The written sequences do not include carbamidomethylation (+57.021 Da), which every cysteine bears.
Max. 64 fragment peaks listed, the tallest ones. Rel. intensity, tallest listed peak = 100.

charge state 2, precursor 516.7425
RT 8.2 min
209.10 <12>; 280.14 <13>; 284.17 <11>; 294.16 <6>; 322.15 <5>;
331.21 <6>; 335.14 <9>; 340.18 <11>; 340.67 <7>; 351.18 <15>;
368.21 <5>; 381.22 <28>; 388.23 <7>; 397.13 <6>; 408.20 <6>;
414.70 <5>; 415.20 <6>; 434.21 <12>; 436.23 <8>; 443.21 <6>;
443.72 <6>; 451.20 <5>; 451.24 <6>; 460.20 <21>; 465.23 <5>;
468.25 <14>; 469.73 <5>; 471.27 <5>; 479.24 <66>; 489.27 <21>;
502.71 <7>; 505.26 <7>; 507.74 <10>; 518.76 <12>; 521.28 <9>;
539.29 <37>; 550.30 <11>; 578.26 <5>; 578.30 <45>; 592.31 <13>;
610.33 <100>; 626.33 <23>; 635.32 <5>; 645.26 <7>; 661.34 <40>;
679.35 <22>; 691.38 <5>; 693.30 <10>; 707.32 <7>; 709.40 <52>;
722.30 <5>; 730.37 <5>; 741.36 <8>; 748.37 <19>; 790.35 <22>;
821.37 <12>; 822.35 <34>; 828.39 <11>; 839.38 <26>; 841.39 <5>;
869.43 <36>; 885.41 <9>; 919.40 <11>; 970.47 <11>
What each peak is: y3 +VGR (331.21); y4 +G (388.23); y5 +T (489.27); y6 +H (626.33); y7 +D (741.36); y8 +S (828.39); y8^2+ (414.70); y9 +G (885.41); y9^2+ (443.21); b6 (645.26); y5-H2O (471.27); y9-H2O^2+ (434.21); precursor-H2O^2+ (507.74)
Assignment: FGSDHTGVGR
ID confidence: 90%
Molecular formula: C43H65N15O15
Calculated monoisotopic mass: 1031.4785 Da
Error: -7.7 ppm
Intensity explained: 13%
From protein: Shiftless antiviral inhibitor of ribosomal frameshifting protein (SHFL, Q9NUL5)
Organism: Homo sapiens
Precursor neutral mass: 1031.470 Da
Order not shown by the fragments: V8-R10
Likely co-fragmented peptide: AHAAQVTCVAASPHK, charge 3, m/z 516.59; its peaks: b2 (209.10); b3 (280.14); y2 (284.17); b4 (351.18); y3 (381.22); y4 (468.25); b5 (479.24); y5 (539.29); b6 (578.30); y6 (610.33); b7 (679.35); y7 (709.40); b8 (839.38); y8 (869.43); y9 (970.47)

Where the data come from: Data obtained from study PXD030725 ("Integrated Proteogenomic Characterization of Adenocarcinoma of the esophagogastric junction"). Source organism: Homo sapiens. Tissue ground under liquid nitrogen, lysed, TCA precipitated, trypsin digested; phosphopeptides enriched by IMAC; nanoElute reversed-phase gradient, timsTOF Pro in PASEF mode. Proteolysis: trypsin.